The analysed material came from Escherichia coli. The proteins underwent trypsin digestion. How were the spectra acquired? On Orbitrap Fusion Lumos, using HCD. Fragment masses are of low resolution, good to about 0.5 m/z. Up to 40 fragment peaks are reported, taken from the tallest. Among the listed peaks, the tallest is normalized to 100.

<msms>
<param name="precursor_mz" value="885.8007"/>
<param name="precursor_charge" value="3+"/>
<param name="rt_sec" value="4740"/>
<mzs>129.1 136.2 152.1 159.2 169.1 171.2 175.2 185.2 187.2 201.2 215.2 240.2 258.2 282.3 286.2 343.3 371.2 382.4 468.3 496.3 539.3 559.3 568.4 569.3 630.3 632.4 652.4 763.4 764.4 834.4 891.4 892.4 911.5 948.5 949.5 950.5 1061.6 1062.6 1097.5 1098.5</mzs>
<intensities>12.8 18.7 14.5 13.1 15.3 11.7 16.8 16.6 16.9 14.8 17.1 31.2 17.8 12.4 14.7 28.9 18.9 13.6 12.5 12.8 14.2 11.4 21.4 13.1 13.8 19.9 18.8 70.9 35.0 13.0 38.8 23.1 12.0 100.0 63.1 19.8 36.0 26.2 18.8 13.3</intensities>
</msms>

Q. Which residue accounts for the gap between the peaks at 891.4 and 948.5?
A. Delta = 57.1; match: glycine (G) (residue mass 57.0).

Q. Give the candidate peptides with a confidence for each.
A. VTGLPAIADDSGLAVDVLGGAPGIYSAR
Match probability: 99%

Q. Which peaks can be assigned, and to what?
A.
136.2 Imm-Y
175.2 y1
201.2 b2
240.2 b3-H2O
258.2 b3
343.3 a4
371.2 b4
382.4 y7^2+
468.3 b5
496.3 y4
539.3 b6
632.4 b14-H2O^2+
652.4 b7
763.4 y7
764.4 y7 isotope
834.4 y8
891.4 y9
892.4 y9 isotope
911.5 b20^2+
948.5 y10
949.5 y10 isotope
1061.6 y11
1062.6 y11 isotope
1097.5 b12
1098.5 b12 isotope

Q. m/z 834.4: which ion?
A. m/z 834.4 is due to y8, that is, the last 8 residues (APGIYSAR), charge 1+.

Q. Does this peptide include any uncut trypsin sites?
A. No missed sites.

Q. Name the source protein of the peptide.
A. dITP/XTP pyrophosphatase (rdgB, Q8XCU5), residues 60 to 87.

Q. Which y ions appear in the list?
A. y1, y4, y7, y8, y9, y10 and y11.